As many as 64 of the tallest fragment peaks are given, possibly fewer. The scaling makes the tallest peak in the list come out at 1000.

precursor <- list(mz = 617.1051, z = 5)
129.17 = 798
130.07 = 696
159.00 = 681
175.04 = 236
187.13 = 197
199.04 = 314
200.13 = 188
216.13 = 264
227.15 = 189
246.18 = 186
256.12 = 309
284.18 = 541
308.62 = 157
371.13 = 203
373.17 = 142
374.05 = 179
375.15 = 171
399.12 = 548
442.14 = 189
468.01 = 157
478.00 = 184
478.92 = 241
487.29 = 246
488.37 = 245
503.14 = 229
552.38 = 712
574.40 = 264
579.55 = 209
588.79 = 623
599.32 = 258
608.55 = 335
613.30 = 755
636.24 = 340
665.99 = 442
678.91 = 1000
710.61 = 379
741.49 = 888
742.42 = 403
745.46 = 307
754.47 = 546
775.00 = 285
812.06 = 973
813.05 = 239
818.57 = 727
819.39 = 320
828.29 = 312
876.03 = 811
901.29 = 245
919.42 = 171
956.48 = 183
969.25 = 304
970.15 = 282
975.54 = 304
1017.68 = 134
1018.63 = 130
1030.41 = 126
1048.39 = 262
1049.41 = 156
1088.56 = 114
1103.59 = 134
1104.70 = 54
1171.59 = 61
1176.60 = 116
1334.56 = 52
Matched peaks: {"741.49": "y6", "956.48": "y8 +SK", "478.92": "y8^2", "1103.59": "y9 +F", "552.38": "y9^2", "775.00": "y13^2", "818.57": "y14^2 +S", "876.03": "y15^2 +D", "969.25": "y16^2 +W", "1017.68": "y17^2 +P", "678.91": "y17^3", "487.29": "b4", "308.62": "b5^2 +E", "745.46": "b6 +E", "373.17": "b6^2", "919.42": "b8 +SS", "1048.39": "b9 +E", "129.17": "y1-H2O", "599.32": "b5-NH3", "901.29": "b8-H2O", "1030.41": "b9-H2O", "159.00": "immonium W", "742.42": "y6 13C", "1049.41": "b9 13C", "1104.70": "y9 13C"}
Peptide matches:
- KNPFEESSEPWDSSMNLFSKPIEVRK, probability 0.99
Mods: none
Calculated mass: 3080.4913 Da
Cleavages seen: 12 of 25
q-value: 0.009
From protein: Rab11 family-interacting protein 2 (Rab11fip2, G3XA57)
Position in protein: 322-347
Taxon: Mus musculus
Stretches of unproven order: K1-F4, S14-L17, S19-K20, P21-K26

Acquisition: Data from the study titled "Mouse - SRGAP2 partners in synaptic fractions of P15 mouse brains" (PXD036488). The specimen is from Mus musculus. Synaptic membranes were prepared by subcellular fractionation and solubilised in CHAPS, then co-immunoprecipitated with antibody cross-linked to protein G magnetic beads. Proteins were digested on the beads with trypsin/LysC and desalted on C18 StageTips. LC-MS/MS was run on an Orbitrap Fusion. Sample details: strain: Swiss; material: brain synaptic membrane fraction; time: postnatal day 15; extract: co-immunoprecipitation, on-bead tryptic digest. Digestion: trypsin. The instrument in this experiment was Orbitrap Fusion; ions were fragmented by HCD. The fragment scans are low resolution (about ±0.5 m/z).